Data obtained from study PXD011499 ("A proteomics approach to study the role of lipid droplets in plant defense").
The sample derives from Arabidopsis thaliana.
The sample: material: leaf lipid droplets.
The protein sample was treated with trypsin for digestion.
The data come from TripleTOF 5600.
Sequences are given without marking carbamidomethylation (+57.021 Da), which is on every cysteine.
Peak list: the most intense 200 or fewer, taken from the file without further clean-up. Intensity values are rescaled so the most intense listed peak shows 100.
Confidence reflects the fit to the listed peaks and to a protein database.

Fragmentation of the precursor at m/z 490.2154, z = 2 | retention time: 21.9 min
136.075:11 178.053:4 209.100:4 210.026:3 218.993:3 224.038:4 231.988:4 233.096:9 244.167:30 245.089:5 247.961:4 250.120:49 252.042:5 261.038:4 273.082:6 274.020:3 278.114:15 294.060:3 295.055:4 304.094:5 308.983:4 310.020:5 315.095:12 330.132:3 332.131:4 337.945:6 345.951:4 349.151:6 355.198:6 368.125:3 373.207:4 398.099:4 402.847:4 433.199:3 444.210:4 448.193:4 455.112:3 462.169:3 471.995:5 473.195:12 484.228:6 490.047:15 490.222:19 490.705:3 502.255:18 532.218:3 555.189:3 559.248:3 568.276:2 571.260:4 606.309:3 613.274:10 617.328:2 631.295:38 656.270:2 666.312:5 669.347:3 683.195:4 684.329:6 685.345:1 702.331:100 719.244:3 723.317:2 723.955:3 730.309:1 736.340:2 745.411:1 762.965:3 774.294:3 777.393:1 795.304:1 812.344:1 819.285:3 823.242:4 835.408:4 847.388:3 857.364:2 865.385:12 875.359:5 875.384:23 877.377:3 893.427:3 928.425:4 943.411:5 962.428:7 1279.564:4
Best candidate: NYAEEEPK
Conf.: very strong, 99%
Other contenders: -
Modifications: none
Mass error: -13.5 ppm
Explained intensity: 54%
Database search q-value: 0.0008
Fragment matches: y6 (702.33); a2 (250.12); y5 (631.30); y2 (244.17); precursor^2 (490.22); y4 (502.26); b2 (278.11); y7 (865.39); Y immonium (136.08); y5-H2O (613.27); y3-H2O (355.20); b3 (349.15); y6-H2O (684.33); b3-NH3 (332.13); y3 (373.21); internal-AEE (330.13); y7^2 (433.20); b6-NH3 (719.24); y7-H2O (847.39)